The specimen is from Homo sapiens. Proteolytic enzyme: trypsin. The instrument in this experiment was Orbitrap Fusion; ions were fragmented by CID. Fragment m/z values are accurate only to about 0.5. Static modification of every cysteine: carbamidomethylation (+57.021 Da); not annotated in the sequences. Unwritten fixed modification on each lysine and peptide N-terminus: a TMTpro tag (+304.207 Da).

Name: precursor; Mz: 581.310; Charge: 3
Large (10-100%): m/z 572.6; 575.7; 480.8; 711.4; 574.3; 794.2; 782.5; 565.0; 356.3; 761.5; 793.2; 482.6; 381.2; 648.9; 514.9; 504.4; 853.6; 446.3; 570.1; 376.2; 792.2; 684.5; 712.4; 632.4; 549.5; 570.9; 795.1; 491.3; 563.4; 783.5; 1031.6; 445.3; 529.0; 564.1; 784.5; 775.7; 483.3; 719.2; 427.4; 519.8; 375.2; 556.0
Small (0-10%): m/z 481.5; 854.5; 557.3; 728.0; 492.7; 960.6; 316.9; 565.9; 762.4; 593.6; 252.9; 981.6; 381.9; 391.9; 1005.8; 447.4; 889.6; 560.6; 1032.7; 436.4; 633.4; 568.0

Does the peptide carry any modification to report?
The answer is no.

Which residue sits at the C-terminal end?
Residue: arginine (R).

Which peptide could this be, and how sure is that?
AQQEQAAHQASLR, 99%

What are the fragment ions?
356.3	y6^2
375.2	y3
376.2	b1
391.9	y7^2
427.4	y8^2
446.3	y4
447.4	y4 13C
480.8	b6^2
491.3	y9^2
504.4	b2
556.0	y10^2
557.3	y5-NH3
574.3	y5
632.4	b3
633.4	b3 13C
648.9	b9^2
684.5	b10^2
711.4	y6
712.4	y6 13C
728.0	b11^2
761.5	b4
762.4	b4 13C
775.7	b12-H2O^2
782.5	y7
783.5	y7 13C
853.6	y8
854.5	y8 13C
889.6	b5
960.6	b6
981.6	y9
1031.6	b7
1032.7	b7 13C

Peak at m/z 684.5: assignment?
The signal at m/z 684.5 corresponds to b10^2, namely the first 10 residues (AQQEQAAHQA), charge 2+.

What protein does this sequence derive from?
Transforming acidic coiled-coil-containing protein 2 (TACC2, O95359), residues 2899 to 2911.

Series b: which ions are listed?
b1, b2, b3, b4, b5, b6, b7, b9, b10 and b11.